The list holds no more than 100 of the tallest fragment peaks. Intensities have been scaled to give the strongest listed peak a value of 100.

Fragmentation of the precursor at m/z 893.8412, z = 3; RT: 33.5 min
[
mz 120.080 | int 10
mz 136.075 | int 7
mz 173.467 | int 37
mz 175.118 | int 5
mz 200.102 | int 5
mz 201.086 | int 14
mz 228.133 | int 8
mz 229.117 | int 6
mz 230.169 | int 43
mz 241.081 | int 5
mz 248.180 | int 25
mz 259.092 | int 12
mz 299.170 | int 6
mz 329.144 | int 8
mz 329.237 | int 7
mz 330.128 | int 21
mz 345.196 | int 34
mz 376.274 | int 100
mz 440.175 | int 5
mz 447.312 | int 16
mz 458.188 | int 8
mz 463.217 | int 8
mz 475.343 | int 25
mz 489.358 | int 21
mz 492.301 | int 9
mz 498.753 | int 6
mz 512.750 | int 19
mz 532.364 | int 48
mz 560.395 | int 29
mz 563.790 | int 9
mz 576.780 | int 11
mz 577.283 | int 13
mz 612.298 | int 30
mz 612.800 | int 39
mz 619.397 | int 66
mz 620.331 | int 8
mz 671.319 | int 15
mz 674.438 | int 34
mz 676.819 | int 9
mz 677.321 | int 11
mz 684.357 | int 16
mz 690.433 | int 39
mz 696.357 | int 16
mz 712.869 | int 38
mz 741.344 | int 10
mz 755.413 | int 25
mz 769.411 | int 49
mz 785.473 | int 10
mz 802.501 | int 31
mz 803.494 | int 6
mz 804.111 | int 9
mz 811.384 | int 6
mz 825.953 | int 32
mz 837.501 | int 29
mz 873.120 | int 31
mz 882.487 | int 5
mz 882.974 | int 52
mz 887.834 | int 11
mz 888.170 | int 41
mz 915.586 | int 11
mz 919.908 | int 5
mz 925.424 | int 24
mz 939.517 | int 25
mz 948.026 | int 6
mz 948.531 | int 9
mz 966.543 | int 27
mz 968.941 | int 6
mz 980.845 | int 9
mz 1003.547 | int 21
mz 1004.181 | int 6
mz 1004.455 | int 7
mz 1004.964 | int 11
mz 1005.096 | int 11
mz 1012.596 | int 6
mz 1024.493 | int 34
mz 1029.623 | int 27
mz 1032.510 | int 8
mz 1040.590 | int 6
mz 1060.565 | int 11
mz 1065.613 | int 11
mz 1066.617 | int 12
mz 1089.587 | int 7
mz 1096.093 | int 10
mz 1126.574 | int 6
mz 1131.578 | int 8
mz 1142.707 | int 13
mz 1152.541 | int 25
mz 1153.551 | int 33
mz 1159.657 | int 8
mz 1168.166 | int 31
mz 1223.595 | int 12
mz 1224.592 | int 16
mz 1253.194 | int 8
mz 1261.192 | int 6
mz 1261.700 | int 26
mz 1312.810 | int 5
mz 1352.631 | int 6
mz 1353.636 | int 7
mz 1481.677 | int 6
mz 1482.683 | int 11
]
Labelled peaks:
m/z 376.274: y1
m/z 882.974: b14++
m/z 769.411: b12++
m/z 230.169: tag ion
m/z 888.170: p-NH3+++
m/z 712.869: b11++
m/z 674.438: y4
m/z 345.196: b1
m/z 825.953: b13++
m/z 1168.166: y19++
m/z 802.501: y5
m/z 560.395: y3
m/z 1029.623: y7
m/z 939.517: b15++
m/z 489.358: y2
m/z 1003.547: b16++
m/z 684.357: b10++
m/z 671.319: b4
m/z 201.086: internal EA
m/z 1142.707: y8
m/z 1005.096: y16++
m/z 1060.565: b17++
m/z 915.586: y6
m/z 887.834: p-H2O+++
m/z 1096.093: b18++
m/z 785.473: y5-NH3
m/z 563.790: b8++
m/z 228.133: internal IN
m/z 620.331: b9++
m/z 1159.657: y19-NH3++
m/z 1126.574: b8
m/z 299.170: internal IQG
m/z 1012.596: y7-NH3
m/z 1312.810: y10
Match: [+229.1629]-DPNDREAVIQGIINLQNALK[+229.1629] (secure)
Formula: C111[13C]8H201N31[15N]2O36
Monoisotopic mass: 2678.5121 Da
Error: -3.9 ppm
Share of listed intensity explained: 44%
Bond coverage: 14 of 19
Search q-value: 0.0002
Protein's organism: Chaetomium thermophilum

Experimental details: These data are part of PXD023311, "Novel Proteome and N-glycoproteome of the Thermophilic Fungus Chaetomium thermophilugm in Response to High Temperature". Derived from Thermochaetoides thermophila. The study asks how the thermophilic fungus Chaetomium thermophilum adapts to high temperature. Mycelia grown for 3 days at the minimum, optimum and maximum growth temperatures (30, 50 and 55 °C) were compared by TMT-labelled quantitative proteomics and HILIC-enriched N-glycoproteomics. Sample conditions: strain: CGMCC 3.17990; material: mycelium; medium: CCM medium; time: 3 days growth; temperature: 30, 50 and 55 °C mixed in one TMT set; fraction: 14. Enzyme: trypsin. Instrument: Q Exactive Plus; fragmentation: HCD.